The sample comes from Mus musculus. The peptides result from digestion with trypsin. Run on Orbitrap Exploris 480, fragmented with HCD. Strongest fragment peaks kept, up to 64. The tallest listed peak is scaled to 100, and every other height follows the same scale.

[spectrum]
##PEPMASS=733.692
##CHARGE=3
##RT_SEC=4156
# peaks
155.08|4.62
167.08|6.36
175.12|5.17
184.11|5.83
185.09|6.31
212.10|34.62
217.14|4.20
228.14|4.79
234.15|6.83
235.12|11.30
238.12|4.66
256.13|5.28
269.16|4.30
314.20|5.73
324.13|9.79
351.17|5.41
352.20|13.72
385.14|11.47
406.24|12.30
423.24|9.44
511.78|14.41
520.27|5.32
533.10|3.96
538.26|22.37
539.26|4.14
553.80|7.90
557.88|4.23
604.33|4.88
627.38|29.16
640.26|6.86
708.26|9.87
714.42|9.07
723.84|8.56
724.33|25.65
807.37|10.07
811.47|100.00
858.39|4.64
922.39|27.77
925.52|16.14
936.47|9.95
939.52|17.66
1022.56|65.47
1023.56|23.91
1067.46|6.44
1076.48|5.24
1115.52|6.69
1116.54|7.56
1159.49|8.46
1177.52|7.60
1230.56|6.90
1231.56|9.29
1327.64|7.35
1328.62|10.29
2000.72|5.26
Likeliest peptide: TLHADPGDDPGTPNPSPEIIR
Confidence: secure
Elemental formula: C94H147N27O34
Explained intensity: 67%
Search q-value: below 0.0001
Precursor neutral mass: 2198.054 Da
Order not shown by the fragments: T1-H3, P6-D8, P10-G11, P17-I20
Annotation:
mz,ion
811.47,y7
1022.56,y9
212.10,internal PN
627.38,y5
922.39,b9
538.26,b5
925.52,y8
511.78,y9++
352.20,b3
406.24,y7++
385.14,internal DPGD
807.37,b8
324.13,internal HAD
423.24,b4
714.42,y6
1159.49,b12-H2O
553.80,y10-NH3++
1177.52,b12
167.08,internal PS-H2O
185.09,internal PS
184.11,internal PN-CO
314.20,y5++
256.13,internal PGT
1076.48,b11
175.12,y1
238.12,internal PGT-H2O
155.08,internal PG